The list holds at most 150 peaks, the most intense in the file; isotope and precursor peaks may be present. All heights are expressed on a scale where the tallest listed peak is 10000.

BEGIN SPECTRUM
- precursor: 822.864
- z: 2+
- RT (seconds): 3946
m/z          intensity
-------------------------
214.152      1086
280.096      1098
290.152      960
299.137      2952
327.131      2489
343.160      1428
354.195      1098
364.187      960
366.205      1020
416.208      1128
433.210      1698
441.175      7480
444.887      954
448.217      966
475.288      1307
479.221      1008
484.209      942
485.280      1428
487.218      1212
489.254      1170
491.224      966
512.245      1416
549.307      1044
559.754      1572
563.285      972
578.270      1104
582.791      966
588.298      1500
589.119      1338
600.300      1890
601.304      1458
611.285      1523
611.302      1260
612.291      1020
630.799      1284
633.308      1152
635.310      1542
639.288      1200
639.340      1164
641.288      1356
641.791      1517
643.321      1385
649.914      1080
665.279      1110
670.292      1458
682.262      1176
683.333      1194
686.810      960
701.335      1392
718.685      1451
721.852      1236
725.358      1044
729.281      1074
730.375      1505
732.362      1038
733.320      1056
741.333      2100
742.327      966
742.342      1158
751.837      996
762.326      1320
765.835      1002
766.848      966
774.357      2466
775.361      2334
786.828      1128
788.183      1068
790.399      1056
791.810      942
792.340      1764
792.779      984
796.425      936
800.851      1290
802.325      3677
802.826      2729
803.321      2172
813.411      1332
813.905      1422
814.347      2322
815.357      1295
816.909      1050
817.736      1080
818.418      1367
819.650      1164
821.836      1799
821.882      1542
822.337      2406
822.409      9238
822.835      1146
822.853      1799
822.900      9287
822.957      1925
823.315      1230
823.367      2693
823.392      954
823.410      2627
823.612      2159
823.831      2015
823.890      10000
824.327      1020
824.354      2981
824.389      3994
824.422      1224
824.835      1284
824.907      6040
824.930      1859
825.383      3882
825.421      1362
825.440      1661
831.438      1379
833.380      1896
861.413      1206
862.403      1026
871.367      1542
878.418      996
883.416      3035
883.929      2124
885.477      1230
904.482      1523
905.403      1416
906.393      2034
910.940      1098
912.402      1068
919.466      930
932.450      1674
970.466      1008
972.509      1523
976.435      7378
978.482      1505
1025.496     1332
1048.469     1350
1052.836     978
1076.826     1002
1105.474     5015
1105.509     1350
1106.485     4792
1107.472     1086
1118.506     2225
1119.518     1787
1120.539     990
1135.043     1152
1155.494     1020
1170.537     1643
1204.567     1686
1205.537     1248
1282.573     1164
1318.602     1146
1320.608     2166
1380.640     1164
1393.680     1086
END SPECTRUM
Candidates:
- YYNVEAMYC[+57.0215]YLR (99%)
PTMs: carbamidomethylation on C9 | Formula: C75H105N17O21S2 | Calculated mass: 1643.7112 Da | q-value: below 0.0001 | Protein match: Nonsense-mediated mRNA decay factor SMG5 (SMG5, Q9UPR3) | Location: 226-237 | Protein's organism: Homo sapiens | Observed mass: 1643.713 Da | Residues the ladder does not order: C9-R12
Assignments: b3+ (441.175); y7+ (976.435); y8+ (1105.474); y8+ 13C (1106.485); a2+ (299.137); b2+ (327.131); y5+ (774.357); y5+ 13C (775.361); parent-NH3++ (814.347); y11++ (741.333); y9+ (1204.567); b7+ (871.367); NVE internal (343.160); y6+ (905.403); y4+ (611.302); y10+ (1318.602)

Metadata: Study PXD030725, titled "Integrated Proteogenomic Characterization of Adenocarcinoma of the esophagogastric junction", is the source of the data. The sample under study is from Homo sapiens. For digestion, trypsin was used. Measured on autoflex.